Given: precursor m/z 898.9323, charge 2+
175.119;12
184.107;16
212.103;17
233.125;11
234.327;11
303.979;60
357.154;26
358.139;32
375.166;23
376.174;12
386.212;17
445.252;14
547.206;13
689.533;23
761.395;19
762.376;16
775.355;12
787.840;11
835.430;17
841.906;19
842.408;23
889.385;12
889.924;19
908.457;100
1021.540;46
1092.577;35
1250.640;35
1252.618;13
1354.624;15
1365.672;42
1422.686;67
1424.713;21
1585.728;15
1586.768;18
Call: NPYGN[+0.9840]GTAIFTTNGAAAR (confident, 99%)
Modifications: deamidation on N5
Precursor error: +0.6 ppm
Intensity explained: 66%
Backbone bonds with an ion: 11 of 17
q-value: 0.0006
From protein: Methylmalonate-semialdehyde/malonate-semialdehyde dehydrogenase [acylating], mitochondrial (aldh6a1, Q6DHT4)
Neutral mass: 1795.850 Da
Identified fragments: [(908.457, "y9"), (1422.686, "y15"), (1021.540, "y10"), (1365.672, "y14"), (1092.577, "y11"), (1250.640, "y13"), (358.139, "b3-NH3"), (357.154, "b3-H2O"), (375.166, "b3"), (842.408, "y17++ M+1"), (761.395, "y8"), (889.924, "parent-H2O++"), (841.906, "y17++"), (212.103, "b2"), (184.107, "a2"), (445.252, "y5"), (547.206, "b5"), (175.119, "y1")]

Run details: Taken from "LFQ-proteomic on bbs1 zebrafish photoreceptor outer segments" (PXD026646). The biological source of the sample is Danio rerio. The sample: material: photoreceptor outer segments (retina); genotype: wild type sibling; time: adult, 5 months; extract: sucrose gradient enriched outer segments. Proteins were cut into peptides with trypsin. Fragmentation was carried out by HCD, with Q Exactive HF as the instrument.